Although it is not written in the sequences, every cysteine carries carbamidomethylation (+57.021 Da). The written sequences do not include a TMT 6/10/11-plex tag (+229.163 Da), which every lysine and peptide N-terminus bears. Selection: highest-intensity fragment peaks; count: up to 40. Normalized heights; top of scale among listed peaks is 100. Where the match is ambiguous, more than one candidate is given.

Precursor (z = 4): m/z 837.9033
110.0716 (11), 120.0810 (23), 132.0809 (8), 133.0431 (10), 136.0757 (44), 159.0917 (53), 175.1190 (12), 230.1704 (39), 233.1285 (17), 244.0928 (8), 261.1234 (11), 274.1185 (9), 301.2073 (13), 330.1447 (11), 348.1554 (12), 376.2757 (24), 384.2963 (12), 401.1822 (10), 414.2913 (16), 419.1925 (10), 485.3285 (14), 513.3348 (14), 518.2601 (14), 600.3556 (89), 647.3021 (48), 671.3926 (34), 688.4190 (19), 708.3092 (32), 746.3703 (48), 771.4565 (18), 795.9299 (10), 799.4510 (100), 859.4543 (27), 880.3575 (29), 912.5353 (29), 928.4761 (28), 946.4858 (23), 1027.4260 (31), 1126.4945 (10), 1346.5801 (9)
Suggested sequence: ALADAQIPYSAVDQACVGYVFGDSTCGQR, probable
Mods: only the fixed ones
Cleavages seen: 13 of 28
Order not fixed by the main ion series: P8-V17, G18-Y19, G22-D23, S24-Q28
Interpreted peaks: y_1 = 175.1190, y_6 = 708.3092, y_8 = 880.3575, y_9 = 1027.4260, y_10 = 1126.4945, y_12 = 1346.5801, b_1 = 301.2073, b_2 = 414.2913, b_3 = 485.3285, b_4 = 600.3556, b_5 = 671.3926, b_6 = 799.4510, b_7 = 912.5353, a_6 = 771.4565, int(PY-CO) = 233.1285, int(DQ) = 244.0928, int(PY) = 261.1234, int(PYS-H2O) = 330.1447, int(PYS) = 348.1554, int(PYSA) = 419.1925, int(PYSAV) = 518.2601, imm F = 120.0810, imm C(cam) = 133.0431, imm Y = 136.0757, whole tag = 230.1704

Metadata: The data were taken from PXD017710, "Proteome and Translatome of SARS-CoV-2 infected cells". Species of origin: Homo sapiens. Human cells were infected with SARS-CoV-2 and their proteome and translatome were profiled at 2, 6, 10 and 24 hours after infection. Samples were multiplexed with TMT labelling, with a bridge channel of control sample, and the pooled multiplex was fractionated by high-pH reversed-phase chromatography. Sample details: run type: fraction series; material: cells; fraction: 4. For digestion, trypsin was used. Tandem mass spectra were obtained on Q Exactive HF by means of HCD fragmentation.